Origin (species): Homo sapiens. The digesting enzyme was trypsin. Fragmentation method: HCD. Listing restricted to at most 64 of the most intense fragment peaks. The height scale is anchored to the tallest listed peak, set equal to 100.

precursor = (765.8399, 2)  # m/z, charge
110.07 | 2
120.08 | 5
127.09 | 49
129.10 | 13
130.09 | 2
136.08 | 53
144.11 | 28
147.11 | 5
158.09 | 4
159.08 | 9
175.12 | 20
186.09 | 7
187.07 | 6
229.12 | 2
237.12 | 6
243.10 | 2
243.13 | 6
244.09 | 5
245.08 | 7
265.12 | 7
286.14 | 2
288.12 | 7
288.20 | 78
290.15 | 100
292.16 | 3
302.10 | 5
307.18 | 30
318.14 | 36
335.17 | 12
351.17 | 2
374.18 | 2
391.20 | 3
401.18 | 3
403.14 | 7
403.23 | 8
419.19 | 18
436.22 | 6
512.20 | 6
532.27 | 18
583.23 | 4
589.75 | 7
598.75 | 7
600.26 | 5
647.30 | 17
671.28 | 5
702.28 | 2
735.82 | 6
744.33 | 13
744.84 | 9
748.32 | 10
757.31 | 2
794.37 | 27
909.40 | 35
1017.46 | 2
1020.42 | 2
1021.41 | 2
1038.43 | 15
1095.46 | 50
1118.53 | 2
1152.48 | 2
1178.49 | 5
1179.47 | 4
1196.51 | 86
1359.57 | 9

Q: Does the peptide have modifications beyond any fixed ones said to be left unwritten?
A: Yes, report carbamylation on the N-terminus.

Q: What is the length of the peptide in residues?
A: The peptide has 12 residues.

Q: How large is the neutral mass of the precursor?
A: M = (m/z − 1.00728) × 2 = 1529.665 Da.

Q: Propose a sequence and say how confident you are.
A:
#1 [+43.0058]-KYTGEDFDEDLR, 0.95

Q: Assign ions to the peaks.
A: 175.12 (y1); 288.20 (y2); 403.23 (y3); 532.27 (y4); 647.30 (y5); 794.37 (y6); 909.40 (y7); 1038.43 (y8); 1095.46 (y9); 1196.51 (y10); 598.75 (y10++); 1359.57 (y11); 335.17 (b2); 436.22 (b3); 158.09 (y1-NH3); 1021.41 (y8-NH3); 1178.49 (y10-H2O); 1179.47 (y10-NH3); 589.75 (y10-H2O++); 671.28 (y11-H2O++); 318.14 (b2-NH3); 419.19 (b3-NH3); 144.11 (a1); 307.18 (a2); 159.08 (internal-TG); 187.07 (internal-GE); 229.12 (internal-DL); 237.12 (internal-YT-CO); 245.08 (internal-ED); 265.12 (internal-YT); 288.12 (internal-TGE); 302.10 (internal-GED); 403.14 (internal-TGED); 120.08 (F immonium); 136.08 (Y immonium)

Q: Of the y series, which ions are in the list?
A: y1, y2, y3, y4, y5, y6, y7, y8, y9, y10 and y11.

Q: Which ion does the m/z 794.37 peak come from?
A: That peak, m/z 794.37, is y6: the last 6 residues (FDEDLR), charge 1+.

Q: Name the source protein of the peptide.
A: Cytoplasmic dynein 1 heavy chain 1 (DYNC1H1, Q14204), residues 2966 to 2977.